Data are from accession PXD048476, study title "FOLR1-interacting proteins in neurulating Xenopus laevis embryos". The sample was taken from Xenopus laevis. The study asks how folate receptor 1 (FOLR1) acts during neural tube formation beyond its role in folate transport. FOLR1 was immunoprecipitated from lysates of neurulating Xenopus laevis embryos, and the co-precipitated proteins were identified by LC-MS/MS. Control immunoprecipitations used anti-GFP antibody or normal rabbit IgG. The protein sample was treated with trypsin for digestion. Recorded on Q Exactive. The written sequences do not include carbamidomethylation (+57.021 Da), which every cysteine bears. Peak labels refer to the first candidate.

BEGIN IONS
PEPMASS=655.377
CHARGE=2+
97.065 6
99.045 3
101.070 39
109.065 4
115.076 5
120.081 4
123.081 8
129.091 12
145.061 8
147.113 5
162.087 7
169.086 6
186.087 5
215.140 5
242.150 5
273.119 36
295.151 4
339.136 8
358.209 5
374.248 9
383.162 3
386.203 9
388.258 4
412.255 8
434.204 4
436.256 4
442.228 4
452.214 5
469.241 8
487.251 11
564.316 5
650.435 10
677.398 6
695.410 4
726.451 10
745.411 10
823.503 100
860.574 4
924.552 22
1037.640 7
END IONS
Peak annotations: 147.11 is y1 | 388.26 is y3 | 726.45 is y6 | 823.50 is y7 | 412.26 is y7++ | 924.55 is y8 | 1037.64 is y9 | 145.06 is b2 | 273.12 is b3 | 386.20 is b4 | 487.25 is b5 | 469.24 is b5-H2O | 358.21 is a4 | 186.09 is GQ internal | 215.14 is LT internal | 242.15 is QL internal | 436.26 is PPQI internal | 564.32 is PPQIQ internal | 677.40 is PPQIQL internal | 101.07 is imm Q
Shortlist:
#1 SGQLTPPQIQLK (confidence 99%)
Modified residues: none | Elemental formula: C58H100N16O18 | Share of listed intensity explained: 72% | Bond coverage: 7 of 11 | Stretches of unproven order: S1-G2, P7-I9, Q10-L11